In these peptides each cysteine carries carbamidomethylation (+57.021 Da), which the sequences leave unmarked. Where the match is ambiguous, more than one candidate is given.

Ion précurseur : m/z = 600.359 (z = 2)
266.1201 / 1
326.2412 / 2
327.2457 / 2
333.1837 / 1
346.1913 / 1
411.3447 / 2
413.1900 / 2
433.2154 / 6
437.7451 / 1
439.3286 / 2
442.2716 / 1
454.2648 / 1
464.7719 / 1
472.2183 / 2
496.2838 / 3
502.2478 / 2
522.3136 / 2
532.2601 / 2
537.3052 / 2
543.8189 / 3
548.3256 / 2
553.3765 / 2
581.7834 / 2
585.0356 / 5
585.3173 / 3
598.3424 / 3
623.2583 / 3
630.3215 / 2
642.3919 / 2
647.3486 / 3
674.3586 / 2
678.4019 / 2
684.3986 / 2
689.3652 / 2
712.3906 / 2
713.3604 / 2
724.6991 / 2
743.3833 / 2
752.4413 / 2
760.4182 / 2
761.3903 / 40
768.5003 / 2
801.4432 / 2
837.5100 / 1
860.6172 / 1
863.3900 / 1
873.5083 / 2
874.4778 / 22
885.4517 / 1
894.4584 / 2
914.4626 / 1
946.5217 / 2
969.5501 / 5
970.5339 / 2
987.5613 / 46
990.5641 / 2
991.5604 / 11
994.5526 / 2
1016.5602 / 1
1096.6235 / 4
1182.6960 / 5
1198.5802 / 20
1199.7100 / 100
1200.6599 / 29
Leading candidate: LVLINK(hib)SGNR
Reliability: 90%
Formula: C52H94N16O16; Calculated mass: 1198.7034 Da; Intensity explained: 62%; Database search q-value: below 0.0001; Precursor neutral mass: 1198.703 Da; Stretches of unproven order: S7-R10
Peaks accounted for:
266.1201 / 1 "?"
326.2412 / 2 "b3"
327.2457 / 2 "?"
333.1837 / 1 "?"
346.1913 / 1 "?"
411.3447 / 2 "?"
413.1900 / 2 "?"
433.2154 / 6 "y4"
437.7451 / 1 "y7²⁺"
439.3286 / 2 "b4"
442.2716 / 1 "?"
454.2648 / 1 "?"
464.7719 / 1 "?"
472.2183 / 2 "?"
496.2838 / 3 "?"
502.2478 / 2 "?"
522.3136 / 2 "?"
532.2601 / 2 "?"
537.3052 / 2 "?"
543.8189 / 3 "y9²⁺"
548.3256 / 2 "?"
553.3765 / 2 "b5"
581.7834 / 2 "?"
585.0356 / 5 "?"
585.3173 / 3 "?"
598.3424 / 3 "?"
623.2583 / 3 "?"
630.3215 / 2 "y5-NH3"
642.3919 / 2 "?"
647.3486 / 3 "y5"
674.3586 / 2 "?"
678.4019 / 2 "?"
684.3986 / 2 "?"
689.3652 / 2 "?"
712.3906 / 2 "?"
713.3604 / 2 "?"
724.6991 / 2 "?"
743.3833 / 2 "y6-H2O"
752.4413 / 2 "?"
760.4182 / 2 "?"
761.3903 / 40 "y6"
768.5003 / 2 "?"
801.4432 / 2 "?"
837.5100 / 1 "b7-NH3"
860.6172 / 1 "?"
863.3900 / 1 "?"
873.5083 / 2 "?"
874.4778 / 22 "y7"
885.4517 / 1 "?"
894.4584 / 2 "?"
914.4626 / 1 "?"
946.5217 / 2 "?"
969.5501 / 5 "y8-H2O"
970.5339 / 2 "y8-NH3"
987.5613 / 46 "y8"
990.5641 / 2 "?"
991.5604 / 11 "?"
994.5526 / 2 "?"
1016.5602 / 1 "?"
1096.6235 / 4 "?"
1182.6960 / 5 "?"
1198.5802 / 20 "?"
1199.7100 / 100 "p"
1200.6599 / 29 "?"

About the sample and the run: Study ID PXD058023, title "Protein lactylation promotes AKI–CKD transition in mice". The sample originates from Mus musculus. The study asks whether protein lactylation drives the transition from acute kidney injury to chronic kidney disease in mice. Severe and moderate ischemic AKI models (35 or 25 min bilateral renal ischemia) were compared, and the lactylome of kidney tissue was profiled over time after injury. Sample conditions: material: kidney. Digested with trypsin. The instrument in this experiment was timsTOF Pro. Fragments with a clear isotope pattern were recalculated as singly charged ions.